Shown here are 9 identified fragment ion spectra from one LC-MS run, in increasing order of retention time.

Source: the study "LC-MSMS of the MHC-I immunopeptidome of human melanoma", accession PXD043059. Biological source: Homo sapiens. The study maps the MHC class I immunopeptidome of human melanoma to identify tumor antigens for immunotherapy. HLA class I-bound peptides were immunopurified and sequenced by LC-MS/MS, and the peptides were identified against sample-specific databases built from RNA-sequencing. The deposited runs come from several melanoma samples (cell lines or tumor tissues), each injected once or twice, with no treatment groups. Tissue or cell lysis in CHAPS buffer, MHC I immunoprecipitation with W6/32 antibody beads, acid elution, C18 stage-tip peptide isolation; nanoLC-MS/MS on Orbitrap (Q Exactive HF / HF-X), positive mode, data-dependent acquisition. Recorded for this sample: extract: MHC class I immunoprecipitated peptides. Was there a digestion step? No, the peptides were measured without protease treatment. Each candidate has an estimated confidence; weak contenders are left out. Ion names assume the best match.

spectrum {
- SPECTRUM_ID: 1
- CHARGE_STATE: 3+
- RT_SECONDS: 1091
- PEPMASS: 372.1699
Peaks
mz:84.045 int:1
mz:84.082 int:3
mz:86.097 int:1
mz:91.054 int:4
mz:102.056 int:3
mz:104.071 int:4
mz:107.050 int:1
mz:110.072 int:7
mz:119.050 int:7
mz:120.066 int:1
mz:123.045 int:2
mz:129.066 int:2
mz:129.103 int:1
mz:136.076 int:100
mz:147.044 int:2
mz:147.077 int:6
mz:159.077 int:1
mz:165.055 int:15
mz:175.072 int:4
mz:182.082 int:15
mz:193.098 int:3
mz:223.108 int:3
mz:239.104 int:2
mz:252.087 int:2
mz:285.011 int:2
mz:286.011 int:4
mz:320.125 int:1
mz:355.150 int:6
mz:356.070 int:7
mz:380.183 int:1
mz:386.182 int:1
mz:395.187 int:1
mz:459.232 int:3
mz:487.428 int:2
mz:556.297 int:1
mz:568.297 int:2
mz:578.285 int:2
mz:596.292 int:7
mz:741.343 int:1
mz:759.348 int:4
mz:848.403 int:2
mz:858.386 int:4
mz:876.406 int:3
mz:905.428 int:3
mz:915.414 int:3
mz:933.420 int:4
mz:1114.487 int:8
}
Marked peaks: y1 +Y 182.082, y2 +G 239.104, b2 +SS 175.072, b7++ 395.187, b8 +S 876.406, b9 +G 933.420, y7-H2O++ 380.183, b3-H2O 320.125, b7-H2O++ 386.182, b8-H2O 858.386, b9-H2O 915.414, a2 147.077, a8 848.403, a9 905.428, TG internal 159.077, immonium H 110.072, immonium Y 136.076
Best match: SSYHRTGSGY
Conf.: very likely, 90%
Modifications: none
Species: Homo sapiens

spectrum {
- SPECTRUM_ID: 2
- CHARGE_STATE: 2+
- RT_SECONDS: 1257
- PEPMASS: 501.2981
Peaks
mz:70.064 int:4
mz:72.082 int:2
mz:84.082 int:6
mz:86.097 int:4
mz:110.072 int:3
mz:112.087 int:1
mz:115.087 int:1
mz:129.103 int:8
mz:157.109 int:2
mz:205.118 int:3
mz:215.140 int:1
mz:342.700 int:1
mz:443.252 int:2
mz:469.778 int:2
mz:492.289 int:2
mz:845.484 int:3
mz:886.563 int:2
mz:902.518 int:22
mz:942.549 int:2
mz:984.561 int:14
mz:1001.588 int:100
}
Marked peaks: y2 +SV 205.118, y7 845.484, b5++ 342.700, parent-H2O++ 492.289, parent 1001.588, immonium V 72.082, immonium K-NH3 84.082, immonium L/I 86.097, immonium R-NH3 112.087
Best match: RNKERISV
Conf.: very likely, 90%
Modifications: none
Species: Homo sapiens

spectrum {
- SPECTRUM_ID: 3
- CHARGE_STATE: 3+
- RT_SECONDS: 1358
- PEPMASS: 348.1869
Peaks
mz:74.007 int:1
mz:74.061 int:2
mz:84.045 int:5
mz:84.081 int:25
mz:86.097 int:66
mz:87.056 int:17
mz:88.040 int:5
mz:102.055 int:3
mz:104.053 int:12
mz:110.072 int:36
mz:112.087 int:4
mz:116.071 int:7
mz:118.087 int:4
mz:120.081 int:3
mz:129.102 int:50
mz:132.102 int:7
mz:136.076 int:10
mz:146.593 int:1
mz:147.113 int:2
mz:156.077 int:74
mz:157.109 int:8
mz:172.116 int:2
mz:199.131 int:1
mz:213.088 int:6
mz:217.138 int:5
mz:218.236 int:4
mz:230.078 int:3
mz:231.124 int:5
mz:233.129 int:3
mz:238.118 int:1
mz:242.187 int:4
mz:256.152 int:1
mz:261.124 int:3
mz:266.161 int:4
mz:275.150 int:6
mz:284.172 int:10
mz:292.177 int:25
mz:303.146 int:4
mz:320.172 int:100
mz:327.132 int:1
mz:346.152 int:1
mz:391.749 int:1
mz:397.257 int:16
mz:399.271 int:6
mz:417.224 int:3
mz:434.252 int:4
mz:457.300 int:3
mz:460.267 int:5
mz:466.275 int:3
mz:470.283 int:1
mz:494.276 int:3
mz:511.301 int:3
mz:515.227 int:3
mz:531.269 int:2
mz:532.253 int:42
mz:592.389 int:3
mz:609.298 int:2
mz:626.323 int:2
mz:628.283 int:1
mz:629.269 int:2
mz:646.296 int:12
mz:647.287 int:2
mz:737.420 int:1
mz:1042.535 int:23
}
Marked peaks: y1 +H 156.077, y2 +K 284.172, y3 +L 397.257, y3++ 199.131, y4 +N 511.301, y4++ 256.152, y5 +D 626.323, b2 +RY 320.172, b3 +P 417.224, b4 +D 532.253, b5 +N 646.296, y2-H2O 266.161, y4-NH3 494.276, y5-NH3 609.298, b2-NH3 303.146, b4-NH3 515.227, b5-H2O 628.283, b5-NH3 629.269, a2 292.177, PD internal 213.088, DN internal 230.078, YP-CO internal 233.129, LK internal 242.187, YP internal 261.124, PDN internal 327.132, immonium K-NH3 84.081, immonium L/I 86.097, immonium N 87.056, immonium D 88.040, immonium H 110.072, immonium R-NH3 112.087, immonium Y 136.076
Best match: RYPDNLKH
Conf.: near certain, 99%
Modifications: none
Species: Homo sapiens

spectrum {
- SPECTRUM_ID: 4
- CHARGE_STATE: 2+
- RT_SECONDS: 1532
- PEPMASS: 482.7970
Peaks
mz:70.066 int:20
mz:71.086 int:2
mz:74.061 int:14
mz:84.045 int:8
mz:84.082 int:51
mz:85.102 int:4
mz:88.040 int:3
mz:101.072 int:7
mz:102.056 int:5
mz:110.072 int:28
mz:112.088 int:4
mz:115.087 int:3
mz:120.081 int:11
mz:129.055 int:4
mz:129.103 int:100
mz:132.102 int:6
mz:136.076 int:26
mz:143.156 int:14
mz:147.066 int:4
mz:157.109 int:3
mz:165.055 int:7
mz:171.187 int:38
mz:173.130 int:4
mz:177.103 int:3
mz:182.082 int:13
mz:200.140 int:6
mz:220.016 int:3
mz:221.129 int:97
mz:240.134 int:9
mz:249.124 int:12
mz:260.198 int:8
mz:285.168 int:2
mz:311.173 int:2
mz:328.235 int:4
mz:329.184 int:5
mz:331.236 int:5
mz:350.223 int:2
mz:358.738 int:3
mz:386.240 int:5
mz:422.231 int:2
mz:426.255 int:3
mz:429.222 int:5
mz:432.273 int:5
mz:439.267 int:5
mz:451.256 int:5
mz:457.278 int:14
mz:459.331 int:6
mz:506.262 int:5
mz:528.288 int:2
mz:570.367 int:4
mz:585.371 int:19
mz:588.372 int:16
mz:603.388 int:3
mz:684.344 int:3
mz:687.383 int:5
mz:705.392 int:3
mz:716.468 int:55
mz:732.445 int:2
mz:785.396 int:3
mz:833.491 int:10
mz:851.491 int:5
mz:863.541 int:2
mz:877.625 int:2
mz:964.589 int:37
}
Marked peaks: y1 +L 132.102, y2 +K 260.198, y3 +A 331.236, y4 +K 459.331, y5 +E 588.372, y6 +K 716.468, y6++ 358.738, y7 +F 863.541, y7++ 432.273, b2 +TF 249.124, b4 +KE 506.262, b6 +KA 705.392, b7 +K 833.491, y5-H2O 570.367, y6-NH3++ 350.223, b6-H2O 687.383, a1 74.061, a2 221.129, parent 964.589, EKA-H2O internal 311.173, KAK internal 328.235, EKA internal 329.184, KEK internal 386.240, KEKA internal 457.278, immonium E-H2O 84.045, immonium K-NH3 84.082, immonium E 102.056, immonium F 120.081
Best match: TFKEKAKL
Conf.: near certain, 99%
Modifications: none
Species: Homo sapiens

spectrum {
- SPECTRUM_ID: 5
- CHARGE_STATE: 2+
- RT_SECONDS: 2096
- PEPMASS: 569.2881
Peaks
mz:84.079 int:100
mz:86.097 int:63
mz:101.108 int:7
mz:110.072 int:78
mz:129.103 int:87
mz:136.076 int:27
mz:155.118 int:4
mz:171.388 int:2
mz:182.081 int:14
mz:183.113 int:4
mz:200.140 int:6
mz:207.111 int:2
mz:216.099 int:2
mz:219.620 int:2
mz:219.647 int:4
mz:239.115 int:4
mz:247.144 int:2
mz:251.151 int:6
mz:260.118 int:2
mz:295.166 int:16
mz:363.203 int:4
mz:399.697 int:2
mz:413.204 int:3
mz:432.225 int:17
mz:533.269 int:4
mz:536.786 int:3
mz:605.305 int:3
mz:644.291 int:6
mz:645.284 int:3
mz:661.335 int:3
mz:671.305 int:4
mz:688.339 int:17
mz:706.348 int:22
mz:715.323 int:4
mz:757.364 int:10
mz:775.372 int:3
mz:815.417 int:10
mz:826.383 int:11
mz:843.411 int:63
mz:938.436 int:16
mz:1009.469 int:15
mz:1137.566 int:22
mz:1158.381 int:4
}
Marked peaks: y1 +Y 182.081, y2 +L 295.166, y3 +H 432.225, y4 +T 533.269, y5 +Q 661.335, y6 +N 775.372, y7 +Y 938.436, y8 +A 1009.469, b2 +KA 200.140, b3 +Y 363.203, b5 +NQ 605.305, b6 +T 706.348, b7 +H 843.411, y6-H2O 757.364, b2-NH3 183.113, b6-H2O 688.339, b7-NH3 826.383, b7-H2O++ 413.204, a1 101.108, a7 815.417, parent 1137.566, TH internal 239.115, HL internal 251.151, immonium L/I 86.097, immonium H 110.072, immonium Y 136.076
Best match: KAYNQTHLY
Conf.: near certain, 99%
Modifications: none
Species: Homo sapiens

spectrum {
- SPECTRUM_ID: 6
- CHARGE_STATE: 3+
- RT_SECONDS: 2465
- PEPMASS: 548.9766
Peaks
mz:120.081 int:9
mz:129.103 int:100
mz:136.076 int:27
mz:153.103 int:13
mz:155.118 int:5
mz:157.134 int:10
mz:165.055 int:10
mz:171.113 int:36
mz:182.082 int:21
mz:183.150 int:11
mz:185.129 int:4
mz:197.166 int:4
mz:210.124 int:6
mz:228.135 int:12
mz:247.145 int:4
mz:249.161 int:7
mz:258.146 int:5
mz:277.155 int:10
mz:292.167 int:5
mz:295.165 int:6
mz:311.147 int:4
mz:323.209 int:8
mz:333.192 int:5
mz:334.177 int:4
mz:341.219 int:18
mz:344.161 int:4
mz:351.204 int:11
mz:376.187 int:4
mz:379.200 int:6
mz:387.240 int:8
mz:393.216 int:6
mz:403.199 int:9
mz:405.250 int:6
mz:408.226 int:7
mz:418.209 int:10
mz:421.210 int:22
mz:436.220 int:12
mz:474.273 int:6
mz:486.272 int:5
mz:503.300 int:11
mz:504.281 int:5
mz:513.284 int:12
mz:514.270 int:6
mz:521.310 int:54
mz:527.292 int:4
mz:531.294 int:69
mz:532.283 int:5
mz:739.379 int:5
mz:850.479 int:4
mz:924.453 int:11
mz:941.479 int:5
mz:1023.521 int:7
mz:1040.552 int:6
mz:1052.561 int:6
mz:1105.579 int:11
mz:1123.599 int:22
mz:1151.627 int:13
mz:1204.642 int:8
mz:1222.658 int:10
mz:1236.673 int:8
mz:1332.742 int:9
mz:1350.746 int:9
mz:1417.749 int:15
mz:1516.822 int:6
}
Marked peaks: y1 +Y 182.082, y2 +L 295.165, y12 1417.749, y13 +V 1516.822, b10 1151.627, b12 +KA 1350.746, y2-H2O 277.155, b9-NH3++ 532.283, b12-H2O 1332.742, immonium Y 136.076
Best match: KVLERQPDNAKALY
Conf.: very likely, 90%
Modifications: none
Species: Homo sapiens

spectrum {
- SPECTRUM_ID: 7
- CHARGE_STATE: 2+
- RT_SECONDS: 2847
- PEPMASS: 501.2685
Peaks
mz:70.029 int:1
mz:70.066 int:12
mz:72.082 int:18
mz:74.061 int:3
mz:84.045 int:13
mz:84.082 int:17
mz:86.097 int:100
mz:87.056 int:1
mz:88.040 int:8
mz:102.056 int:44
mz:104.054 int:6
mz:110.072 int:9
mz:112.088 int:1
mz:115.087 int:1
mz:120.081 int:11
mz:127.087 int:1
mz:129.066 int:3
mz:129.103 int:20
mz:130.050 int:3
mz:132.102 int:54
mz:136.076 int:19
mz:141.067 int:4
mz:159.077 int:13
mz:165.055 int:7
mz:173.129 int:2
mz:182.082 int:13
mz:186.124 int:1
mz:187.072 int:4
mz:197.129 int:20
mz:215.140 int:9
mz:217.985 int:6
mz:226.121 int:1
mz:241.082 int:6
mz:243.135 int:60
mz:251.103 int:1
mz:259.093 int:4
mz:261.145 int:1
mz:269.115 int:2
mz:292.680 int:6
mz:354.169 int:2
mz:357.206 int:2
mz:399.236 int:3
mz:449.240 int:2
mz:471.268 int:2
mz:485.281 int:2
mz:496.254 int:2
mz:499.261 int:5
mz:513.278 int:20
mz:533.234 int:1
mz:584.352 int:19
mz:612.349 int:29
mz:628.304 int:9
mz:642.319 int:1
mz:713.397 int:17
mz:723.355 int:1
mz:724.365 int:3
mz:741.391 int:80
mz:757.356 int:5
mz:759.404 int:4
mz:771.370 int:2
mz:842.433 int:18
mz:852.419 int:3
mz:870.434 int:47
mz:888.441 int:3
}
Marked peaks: y1 +L 132.102, y2 +E 261.145, y6 759.404, y7 +E 888.441, b2 +LE 243.135, b3 +R 399.236, b4 +N 513.278, b5 +V 612.349, b6 +E 741.391, b7 +E 870.434, b4-NH3 496.254, b6-NH3 724.365, b7-H2O 852.419, a2 215.140, a4 485.281, a5 584.352, a6 713.397, a7 842.433, EE-H2O internal 241.082, EE internal 259.093, ERNV internal 499.261, immonium V 72.082, immonium E-H2O 84.045, immonium L/I 86.097, immonium N 87.056, immonium E 102.056, immonium R-NH3 112.088
Best match: LERNVEEL
Conf.: near certain, 99%
Modifications: none
Species: Homo sapiens

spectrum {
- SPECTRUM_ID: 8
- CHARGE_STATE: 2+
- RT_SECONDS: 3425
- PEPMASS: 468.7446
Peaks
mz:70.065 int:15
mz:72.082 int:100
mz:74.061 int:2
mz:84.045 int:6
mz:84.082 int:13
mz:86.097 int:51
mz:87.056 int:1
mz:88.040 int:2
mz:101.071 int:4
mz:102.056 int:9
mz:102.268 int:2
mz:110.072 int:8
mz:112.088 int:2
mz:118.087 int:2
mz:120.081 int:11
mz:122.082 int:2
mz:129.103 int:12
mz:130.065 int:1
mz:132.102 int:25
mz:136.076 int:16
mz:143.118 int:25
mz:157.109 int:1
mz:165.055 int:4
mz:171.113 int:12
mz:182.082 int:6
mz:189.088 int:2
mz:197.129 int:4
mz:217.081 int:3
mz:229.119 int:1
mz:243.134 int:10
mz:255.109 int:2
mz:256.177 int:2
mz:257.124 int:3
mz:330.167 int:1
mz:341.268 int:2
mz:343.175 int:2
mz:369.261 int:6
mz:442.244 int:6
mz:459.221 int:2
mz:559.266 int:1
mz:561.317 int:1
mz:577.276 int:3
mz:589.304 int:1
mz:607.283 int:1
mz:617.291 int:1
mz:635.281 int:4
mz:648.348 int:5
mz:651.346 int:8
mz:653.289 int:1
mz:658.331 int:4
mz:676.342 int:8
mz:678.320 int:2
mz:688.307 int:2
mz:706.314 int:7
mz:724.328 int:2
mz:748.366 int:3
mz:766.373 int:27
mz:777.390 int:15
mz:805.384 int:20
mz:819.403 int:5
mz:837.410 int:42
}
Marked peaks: y1 +L 132.102, y5 651.346, y6 +D 766.373, y7 +A 837.410, b2 +VA 171.113, b4 +DR 442.244, b5 +F 589.304, b6 +S 676.342, b7 +E 805.384, y2-H2O 243.134, y3-H2O 330.167, y6-H2O 748.366, y7-H2O 819.403, b6-H2O 658.331, a2 143.118, a5 561.317, a6 648.348, a7 777.390, SE-CO internal 189.088, SE internal 217.081, ADR internal 343.175, immonium V 72.082, immonium E-H2O 84.045, immonium L/I 86.097, immonium D 88.040, immonium E 102.056, immonium R-NH3 112.088, immonium F 120.081
Best match: VADRFSEL
Conf.: near certain, 99%
Modifications: none
Species: Homo sapiens

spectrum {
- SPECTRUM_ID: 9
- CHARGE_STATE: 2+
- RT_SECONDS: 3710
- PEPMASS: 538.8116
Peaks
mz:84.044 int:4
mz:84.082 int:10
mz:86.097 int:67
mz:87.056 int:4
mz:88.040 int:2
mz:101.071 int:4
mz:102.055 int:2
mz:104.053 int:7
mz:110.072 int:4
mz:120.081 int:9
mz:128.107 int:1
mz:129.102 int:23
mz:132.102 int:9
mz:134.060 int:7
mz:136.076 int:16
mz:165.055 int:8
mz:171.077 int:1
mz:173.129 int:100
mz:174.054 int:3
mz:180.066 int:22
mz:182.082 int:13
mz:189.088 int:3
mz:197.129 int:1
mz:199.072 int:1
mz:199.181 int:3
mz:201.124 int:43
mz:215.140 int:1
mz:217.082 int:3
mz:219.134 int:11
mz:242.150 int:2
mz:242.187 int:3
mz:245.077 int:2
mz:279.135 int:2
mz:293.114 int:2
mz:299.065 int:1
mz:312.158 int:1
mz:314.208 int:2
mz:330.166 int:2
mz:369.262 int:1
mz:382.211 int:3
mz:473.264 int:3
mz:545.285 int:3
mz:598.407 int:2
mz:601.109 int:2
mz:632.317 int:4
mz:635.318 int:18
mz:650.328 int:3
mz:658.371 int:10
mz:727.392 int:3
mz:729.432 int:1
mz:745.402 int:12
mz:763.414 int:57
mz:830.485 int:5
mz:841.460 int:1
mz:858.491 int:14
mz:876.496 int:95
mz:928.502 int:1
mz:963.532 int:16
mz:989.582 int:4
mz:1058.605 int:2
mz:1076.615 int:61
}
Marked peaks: y1 +L 132.102, y2 +S 219.134, y5 +RME 635.318, y6 +K 763.414, y6++ 382.211, y7 +L 876.496, y8 +L 989.582, b2 +SL 201.124, b3 +L 314.208, b5 +KR 598.407, b7 +ME 858.491, b8++ +S 473.264, y3-H2O 330.166, y6-H2O 745.402, b7-NH3 841.460, b8-NH3 928.502, a2 173.129, parent 1076.615, ES-CO internal 189.088, ES-H2O internal 199.072, ES internal 217.082, LK internal 242.187, KRME internal 545.285, immonium E-H2O 84.044, immonium K-NH3 84.082, immonium L/I 86.097, immonium E 102.055, immonium M 104.053
Best match: SLLKRMESL
Conf.: near certain, 99%
Modifications: none
Species: Homo sapiens